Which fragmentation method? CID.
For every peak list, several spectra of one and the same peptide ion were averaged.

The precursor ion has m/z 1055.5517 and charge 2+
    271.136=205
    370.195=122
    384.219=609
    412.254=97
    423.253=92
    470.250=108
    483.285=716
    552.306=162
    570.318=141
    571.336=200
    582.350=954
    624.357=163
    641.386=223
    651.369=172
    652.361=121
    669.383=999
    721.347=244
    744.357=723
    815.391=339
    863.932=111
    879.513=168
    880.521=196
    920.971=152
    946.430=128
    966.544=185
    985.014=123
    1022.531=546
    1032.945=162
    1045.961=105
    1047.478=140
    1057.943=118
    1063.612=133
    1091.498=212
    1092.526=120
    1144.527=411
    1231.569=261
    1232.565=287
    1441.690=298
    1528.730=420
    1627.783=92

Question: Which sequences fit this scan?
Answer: AAQLVVSPISPTMAPTGDAQR
Chance of being right: 99%

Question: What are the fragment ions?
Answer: [(271.136, "b3"), (384.219, "b4"), (412.254, "internal AQLV"), (483.285, "b5"), (582.350, "b6"), (641.386, "a7"), (651.369, "b7-H2O"), (652.361, "b7-NH3"), (669.383, "b7"), (721.347, "y14++"), (744.357, "y7"), (815.391, "y8"), (863.932, "y17++"), (879.513, "b9"), (946.430, "y9"), (966.544, "b10"), (1047.478, "y10"), (1063.612, "b11"), (1144.527, "y11"), (1231.569, "y12"), (1232.565, "y12 isotope"), (1441.690, "y14"), (1528.730, "y15"), (1627.783, "y16")]

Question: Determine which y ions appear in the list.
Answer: y7, y8, y9, y10, y11, y12, y14, y15, y16 and y17.